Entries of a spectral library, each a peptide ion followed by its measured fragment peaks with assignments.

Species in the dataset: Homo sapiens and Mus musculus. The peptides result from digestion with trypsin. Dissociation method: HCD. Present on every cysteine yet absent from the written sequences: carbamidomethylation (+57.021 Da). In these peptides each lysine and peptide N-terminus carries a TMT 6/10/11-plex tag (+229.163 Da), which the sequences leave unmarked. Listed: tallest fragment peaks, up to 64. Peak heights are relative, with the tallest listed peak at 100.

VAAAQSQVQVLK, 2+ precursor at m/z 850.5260
110.071=7%
133.314=4%
151.877=4%
175.118=5%
178.296=7%
221.547=5%
230.169=100% = whole tag
242.855=4%
247.177=5%
248.179=12%
301.243=25% = a1
312.175=6%
329.237=29% = b1
376.275=38% = y1
380.165=5%
400.274=24% = b2
411.204=5%
422.557=5%
471.311=20% = b3
477.324=6%
489.357=19% = y2
542.348=18% = b4
576.599=6%
588.421=9% = y3
603.979=6%
628.201=6%
635.293=5%
670.402=17% = b5
671.414=6%
716.479=6% = y4
757.437=10% = b6
816.552=6%
818.963=9%
857.498=7% = a7
868.480=7%
885.497=10% = b7
886.488=8%
984.571=8% = b8
985.552=8%
1009.022=7%
1113.609=9%
1212.673=9%
1372.809=7%
1543.918=8%
1545.915=6%
Certainty: 99%

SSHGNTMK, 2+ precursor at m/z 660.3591
152.402=5%
153.586=5%
159.133=6%
175.119=7%
176.159=8%
188.160=11%
225.098=10% = internal SH
230.169=100% = whole tag
248.180=15%
289.207=13% = a1
317.202=28% = b1
376.275=37% = y1
404.233=22% = b2
507.313=16% = y2
513.295=20% = a3
541.291=19% = b3
598.307=14% = b4
608.364=19% = y3
651.361=11%
651.848=15% = parent-NH3(2+)
706.379=8%
712.353=14% = b5
722.406=15% = y4
744.377=8%
779.424=44% = y5
785.418=8%
916.482=28% = y6
962.449=12%
1003.513=13% = y7
1090.540=20%
1145.561=12%
1146.553=14%
1161.581=27%
1162.581=87%
Certainty: 99%

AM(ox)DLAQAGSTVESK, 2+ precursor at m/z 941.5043
175.119=4%
175.155=4%
188.159=3%
230.170=64% = whole tag
273.212=15% = a1
301.207=22% = b1
376.275=16% = y1
384.243=6% = b2-CH4SO
444.275=5%
445.261=8%
463.307=27% = y2
473.257=3%
473.328=7%
499.271=50% = b3-CH4SO
500.267=4%
563.271=16% = b3
583.298=4%
592.348=19% = y3
612.354=15% = b4-CH4SO
620.325=6%
676.352=6% = b4
683.391=19% = b5-CH4SO
691.417=9% = y4
747.390=7% = b5
758.404=4%
767.385=4%
783.449=5%
785.402=4%
792.466=7% = y5
811.450=17% = b6-CH4SO
838.458=5%
852.469=4%
870.460=3%
873.494=3%
875.446=5% = b6
879.494=5% = y6
881.474=7%
882.481=9% = b7-CH4SO
887.485=3%
900.496=7%
909.501=100% = parent-CH4SO(2+)
924.475=16%
928.528=19%
933.986=6%
936.518=17% = y7
939.499=5%
954.525=3%
1007.554=19% = y8
1026.540=4% = b9-CH4SO
1109.560=4%
1118.575=5% = y9-NH3
1135.611=9% = y9
1206.645=11% = y10
1260.655=6%
1319.724=9% = y11
1355.709=4%
1434.753=3% = y12
1517.790=4% = y13-CH4SO
1588.856=4%
1659.853=4%
1660.876=9%
1662.885=6%
1663.868=7%
1724.859=3%
Certainty: 99%